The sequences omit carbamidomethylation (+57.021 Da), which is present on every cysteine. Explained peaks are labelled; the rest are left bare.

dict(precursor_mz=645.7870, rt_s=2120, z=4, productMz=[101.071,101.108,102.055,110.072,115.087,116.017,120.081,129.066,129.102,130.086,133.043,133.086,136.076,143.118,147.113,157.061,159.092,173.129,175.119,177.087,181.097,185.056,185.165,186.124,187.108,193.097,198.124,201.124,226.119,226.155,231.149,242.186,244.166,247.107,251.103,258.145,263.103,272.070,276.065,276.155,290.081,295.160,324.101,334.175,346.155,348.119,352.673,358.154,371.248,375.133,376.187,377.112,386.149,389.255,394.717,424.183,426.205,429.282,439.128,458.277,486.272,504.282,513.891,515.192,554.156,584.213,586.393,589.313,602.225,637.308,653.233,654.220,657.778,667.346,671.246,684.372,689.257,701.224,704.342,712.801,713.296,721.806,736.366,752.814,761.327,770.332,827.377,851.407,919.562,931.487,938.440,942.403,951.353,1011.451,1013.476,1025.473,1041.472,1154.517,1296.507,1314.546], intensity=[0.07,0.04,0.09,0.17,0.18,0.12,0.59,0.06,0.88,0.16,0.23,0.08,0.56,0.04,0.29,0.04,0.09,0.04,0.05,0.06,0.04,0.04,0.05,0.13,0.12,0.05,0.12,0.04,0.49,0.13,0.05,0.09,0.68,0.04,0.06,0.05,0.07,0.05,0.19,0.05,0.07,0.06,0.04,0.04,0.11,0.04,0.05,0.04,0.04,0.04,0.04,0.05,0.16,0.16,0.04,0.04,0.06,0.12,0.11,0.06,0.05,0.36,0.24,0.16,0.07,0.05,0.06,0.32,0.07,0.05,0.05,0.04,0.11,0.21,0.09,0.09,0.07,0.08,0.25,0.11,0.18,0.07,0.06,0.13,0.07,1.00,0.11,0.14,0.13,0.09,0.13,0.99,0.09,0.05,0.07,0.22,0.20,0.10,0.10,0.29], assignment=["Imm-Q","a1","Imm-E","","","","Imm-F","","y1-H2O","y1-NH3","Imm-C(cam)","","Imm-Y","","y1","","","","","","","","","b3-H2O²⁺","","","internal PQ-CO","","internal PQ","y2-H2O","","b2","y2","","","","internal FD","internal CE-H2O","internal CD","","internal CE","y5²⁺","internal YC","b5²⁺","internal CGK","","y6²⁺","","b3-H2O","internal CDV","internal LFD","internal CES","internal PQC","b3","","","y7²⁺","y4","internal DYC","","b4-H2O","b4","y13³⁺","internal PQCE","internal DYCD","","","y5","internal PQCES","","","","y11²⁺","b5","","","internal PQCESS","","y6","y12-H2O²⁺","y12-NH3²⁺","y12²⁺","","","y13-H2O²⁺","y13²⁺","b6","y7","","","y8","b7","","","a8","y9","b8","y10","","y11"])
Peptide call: KLFDYCDVPQCESSFDCGKPK (confident)
Theoretical neutral mass: 2579.1131 Da; Error: +2.2 ppm; Intensity explained: 80%; Bonds covered: 18 of 20; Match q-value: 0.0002

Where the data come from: Protein cleavage by trypsin. Spectra were acquired on Q Exactive HF-X.